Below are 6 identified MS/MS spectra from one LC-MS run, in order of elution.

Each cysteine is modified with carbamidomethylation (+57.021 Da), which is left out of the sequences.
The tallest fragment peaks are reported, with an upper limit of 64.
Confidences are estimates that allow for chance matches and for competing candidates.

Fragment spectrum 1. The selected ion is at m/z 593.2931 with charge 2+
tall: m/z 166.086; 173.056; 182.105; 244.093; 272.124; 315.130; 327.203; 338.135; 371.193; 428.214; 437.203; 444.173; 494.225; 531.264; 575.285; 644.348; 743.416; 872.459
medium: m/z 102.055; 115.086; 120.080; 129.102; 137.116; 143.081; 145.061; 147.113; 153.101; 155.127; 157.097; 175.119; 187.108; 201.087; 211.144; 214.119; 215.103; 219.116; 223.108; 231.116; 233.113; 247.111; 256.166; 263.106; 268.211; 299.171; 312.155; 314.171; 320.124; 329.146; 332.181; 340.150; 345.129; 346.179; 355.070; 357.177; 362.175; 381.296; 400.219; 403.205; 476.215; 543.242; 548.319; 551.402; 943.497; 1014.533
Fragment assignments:
- y1 +R, 175.12
- y3 +NN, 403.21
- y4 +Q, 531.26
- y5 +L, 644.35
- y6 +V, 743.42
- y7 +E, 872.46
- y8 +A, 943.50
- y9 +A, 1014.53
- a2, 215.10
- int AAE, 272.12
- int AAEV, 371.19
- E immonium, 102.06
Candidates, best first:
* [Acetyl]-EAAEVLQNNR (90%)
Modifications: acetylation on the N-terminus | Explained intensity: 24% | Backbone bonds with an ion: 8 of 9 | Measured neutral mass: 1184.572 Da

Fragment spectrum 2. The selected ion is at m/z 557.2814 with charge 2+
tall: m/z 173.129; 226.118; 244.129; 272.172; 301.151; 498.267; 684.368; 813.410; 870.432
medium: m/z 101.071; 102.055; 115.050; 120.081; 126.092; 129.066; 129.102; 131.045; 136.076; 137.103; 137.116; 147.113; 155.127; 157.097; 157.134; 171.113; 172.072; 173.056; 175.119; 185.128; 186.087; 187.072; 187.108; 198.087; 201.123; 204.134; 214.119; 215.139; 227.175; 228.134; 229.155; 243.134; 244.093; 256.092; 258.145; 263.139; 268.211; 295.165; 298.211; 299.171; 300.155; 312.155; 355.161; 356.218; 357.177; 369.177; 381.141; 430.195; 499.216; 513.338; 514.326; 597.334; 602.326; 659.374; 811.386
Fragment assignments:
- y1 +R, 175.12
- y2 +P, 272.17
- y4 +PE, 498.27
- y5 +V, 597.33
- y5²⁺, 299.17
- y6 +S, 684.37
- y7 +E, 813.41
- y8 +G, 870.43
- b1 +[Carbamyl]-S, 131.05
- b2 +I, 244.13
- b3 +G, 301.15
- b4 +E, 430.20
- b2-H2O, 226.12
- b5-H2O, 499.22
- int IG, 171.11
- int GE, 187.07
- int SV, 187.11
- int IGE, 300.16
- E immonium, 102.06
Candidates, best first:
* [Carbamyl]-SIGESVPEPR (99%)
Modifications: carbamylation on the N-terminus | Explained intensity: 51% | Backbone bonds with an ion: 8 of 9 | Measured neutral mass: 1112.548 Da

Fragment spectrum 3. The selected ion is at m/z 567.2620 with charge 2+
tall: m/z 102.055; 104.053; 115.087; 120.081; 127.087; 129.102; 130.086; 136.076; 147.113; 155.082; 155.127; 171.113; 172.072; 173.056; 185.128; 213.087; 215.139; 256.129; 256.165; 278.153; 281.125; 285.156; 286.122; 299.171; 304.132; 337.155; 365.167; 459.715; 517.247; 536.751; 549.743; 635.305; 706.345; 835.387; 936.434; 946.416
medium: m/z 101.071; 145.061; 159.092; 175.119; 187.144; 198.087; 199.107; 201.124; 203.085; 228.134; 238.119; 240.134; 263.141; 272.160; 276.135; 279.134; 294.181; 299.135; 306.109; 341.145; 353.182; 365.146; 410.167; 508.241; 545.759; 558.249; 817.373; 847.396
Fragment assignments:
- y1 +K, 147.11
- y2 +M, 278.15
- y5 +DEL, 635.31
- y6 +A, 706.35
- y7 +E, 835.39
- y8 +T, 936.43
- y9²⁺ +P, 517.25
- b2 +[Carbamyl]-GP, 198.09
- b3 +T, 299.14
- y1-H2O, 129.10
- y1-NH3, 130.09
- y7-H2O, 817.37
- y8-H2O²⁺, 459.72
- y9-H2O²⁺, 508.24
- b3-H2O, 281.13
- b4-H2O, 410.17
- int PT-CO, 171.11
- int PT, 199.11
- E immonium, 102.06
- M immonium, 104.05
Candidates, best first:
* [Carbamyl]-GPTEADELMK (99%)
Modifications: carbamylation on the N-terminus | Explained intensity: 46% | Backbone bonds with an ion: 7 of 9 | Measured neutral mass: 1132.509 Da

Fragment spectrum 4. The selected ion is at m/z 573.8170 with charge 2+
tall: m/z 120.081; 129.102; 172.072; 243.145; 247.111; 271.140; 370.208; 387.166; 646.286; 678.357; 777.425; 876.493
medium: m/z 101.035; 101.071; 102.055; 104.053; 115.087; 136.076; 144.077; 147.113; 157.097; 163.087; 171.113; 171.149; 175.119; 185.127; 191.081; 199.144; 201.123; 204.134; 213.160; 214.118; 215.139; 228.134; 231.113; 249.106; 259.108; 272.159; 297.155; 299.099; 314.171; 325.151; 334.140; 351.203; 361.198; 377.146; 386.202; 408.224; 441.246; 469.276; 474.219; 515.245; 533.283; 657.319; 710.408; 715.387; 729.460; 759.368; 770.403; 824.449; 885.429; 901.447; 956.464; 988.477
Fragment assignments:
- y1 +K, 147.11
- y2 +G, 204.13
- y3 +F, 351.20
- y4 +G, 408.22
- y7 +GNV, 678.36
- y8 +V, 777.43
- y9 +V, 876.49
- b1 +[Carbamyl]-G, 101.04
- b2 +A, 172.07
- b3 +V, 271.14
- b4 +V, 370.21
- b5 +V, 469.28
- y1-H2O, 129.10
- a2, 144.08
- a3, 243.15
- int VG, 157.10
- int AV, 171.11
- int VV-CO, 171.15
- int VV, 199.14
- int NV, 214.12
- F immonium, 120.08
Candidates, best first:
* [Carbamyl]-GAVVVGNVGFGK (99%)
Modifications: carbamylation on the N-terminus | Explained intensity: 53% | Backbone bonds with an ion: 9 of 11 | Measured neutral mass: 1145.619 Da

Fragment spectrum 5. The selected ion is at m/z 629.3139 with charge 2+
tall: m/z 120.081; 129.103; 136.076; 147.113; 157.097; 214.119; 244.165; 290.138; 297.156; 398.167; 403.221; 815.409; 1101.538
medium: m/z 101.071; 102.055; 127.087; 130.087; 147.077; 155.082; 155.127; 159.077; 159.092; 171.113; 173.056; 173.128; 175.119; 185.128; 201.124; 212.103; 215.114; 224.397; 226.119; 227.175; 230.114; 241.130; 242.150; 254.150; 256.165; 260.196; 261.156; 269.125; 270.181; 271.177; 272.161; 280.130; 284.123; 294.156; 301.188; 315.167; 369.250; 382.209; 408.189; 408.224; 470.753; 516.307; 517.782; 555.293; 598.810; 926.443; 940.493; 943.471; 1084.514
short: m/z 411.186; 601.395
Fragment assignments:
- y1 +K, 147.11
- y2 +N, 261.16
- y3 +F, 408.22
- y4 +F, 555.29
- y6 +PY, 815.41
- y7 +Q, 943.47
- y9 +GT, 1101.54
- b1 +[Carbamyl]-L, 157.10
- b2 +G, 214.12
- b3 +T, 315.17
- y1-NH3, 130.09
- y7-NH3, 926.44
- y9-NH3, 1084.51
- b3-H2O, 297.16
- a1, 129.10
- int GT, 159.08
- int TQ-H2O, 212.10
- int QP, 226.12
- int TQ, 230.11
- int PYF, 408.19
- Q immonium, 101.07
- F immonium, 120.08
- Y immonium, 136.08
Candidates, best first:
* [Carbamyl]-LGTQPYFFNK (90%)
Modifications: carbamylation on the N-terminus | Explained intensity: 56% | Backbone bonds with an ion: 8 of 9 | Measured neutral mass: 1256.613 Da

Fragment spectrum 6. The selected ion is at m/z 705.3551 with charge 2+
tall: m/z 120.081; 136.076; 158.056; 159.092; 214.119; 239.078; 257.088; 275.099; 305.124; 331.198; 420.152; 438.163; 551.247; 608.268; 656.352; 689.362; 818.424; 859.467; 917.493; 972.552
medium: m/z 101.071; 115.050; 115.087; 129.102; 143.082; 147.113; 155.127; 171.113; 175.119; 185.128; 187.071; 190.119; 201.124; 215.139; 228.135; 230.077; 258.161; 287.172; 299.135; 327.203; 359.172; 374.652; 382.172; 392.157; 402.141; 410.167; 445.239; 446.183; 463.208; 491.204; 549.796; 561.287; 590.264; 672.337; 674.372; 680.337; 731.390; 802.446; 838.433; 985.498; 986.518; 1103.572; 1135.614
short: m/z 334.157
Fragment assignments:
- y1 +K, 147.11
- y3 +PS, 331.20
- y4 +N, 445.24
- y6 +PF, 689.36
- y7 +I, 802.45
- y8 +G, 859.47
- y9 +L, 972.55
- y10 +Y, 1135.61
- b3 +[Carbamyl]-GSS, 275.10
- b4 +Y, 438.16
- b5 +L, 551.25
- b6 +G, 608.27
- y1-H2O, 129.10
- y6-NH3, 672.34
- b3-H2O, 257.09
- b4-H2O, 420.15
- a4, 410.17
- int LG, 171.11
- int NPS, 299.14
- int PFN, 359.17
- F immonium, 120.08
- Y immonium, 136.08
Candidates, best first:
* [Carbamyl]-GSSYLGIPFNPSK (99%)
Modifications: carbamylation on the N-terminus | Explained intensity: 51% | Backbone bonds with an ion: 8 of 12 | Measured neutral mass: 1408.696 Da

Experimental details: Taxonomy: Homo sapiens. Sample conditions: material: cells; strain: 143B.TK- and its rho0 derivative (mixed); method: SILAC labelling, Q Exactive; silac mix: rho0 cells versus parental 143B.TK- cells. Protease for the digest: trypsin. Method used for fragmentation: HCD.